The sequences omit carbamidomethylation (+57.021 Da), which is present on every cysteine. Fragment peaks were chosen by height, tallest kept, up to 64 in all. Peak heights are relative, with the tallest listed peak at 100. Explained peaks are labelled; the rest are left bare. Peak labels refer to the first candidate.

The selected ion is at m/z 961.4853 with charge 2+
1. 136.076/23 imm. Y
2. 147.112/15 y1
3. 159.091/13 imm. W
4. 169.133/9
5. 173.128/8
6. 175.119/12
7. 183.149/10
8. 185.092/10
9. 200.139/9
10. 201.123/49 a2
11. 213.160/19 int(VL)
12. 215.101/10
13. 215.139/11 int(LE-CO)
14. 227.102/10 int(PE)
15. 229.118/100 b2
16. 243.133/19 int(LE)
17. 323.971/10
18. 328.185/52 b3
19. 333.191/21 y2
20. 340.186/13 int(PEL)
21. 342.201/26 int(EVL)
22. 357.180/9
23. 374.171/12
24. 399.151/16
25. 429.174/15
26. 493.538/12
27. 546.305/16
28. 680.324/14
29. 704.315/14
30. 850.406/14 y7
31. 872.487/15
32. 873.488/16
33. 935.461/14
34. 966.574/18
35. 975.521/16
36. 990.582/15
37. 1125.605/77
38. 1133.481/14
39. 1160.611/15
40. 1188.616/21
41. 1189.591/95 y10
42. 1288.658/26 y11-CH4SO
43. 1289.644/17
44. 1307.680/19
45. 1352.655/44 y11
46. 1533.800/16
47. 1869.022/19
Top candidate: VEVLEYPELGM(ox)EAIWK
Conf.: 90%
Other possibilities: n/a
Elemental formula: C89H136N18O27S; Calculated monoisotopic mass: 1920.9543 Da; Intensity explained: 53%; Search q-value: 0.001; Residues the ladder does not order: V1-E2, L4-E5, P7-L9, G10-I14

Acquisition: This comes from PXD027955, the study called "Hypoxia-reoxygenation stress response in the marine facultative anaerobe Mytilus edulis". Source species: Mytilus edulis. Sample details: material: digestive gland mitochondria; extract: phosphoprotein enrichment; treatment: normoxic control. Digestion of the proteins employed trypsin. Data acquired on Q Exactive.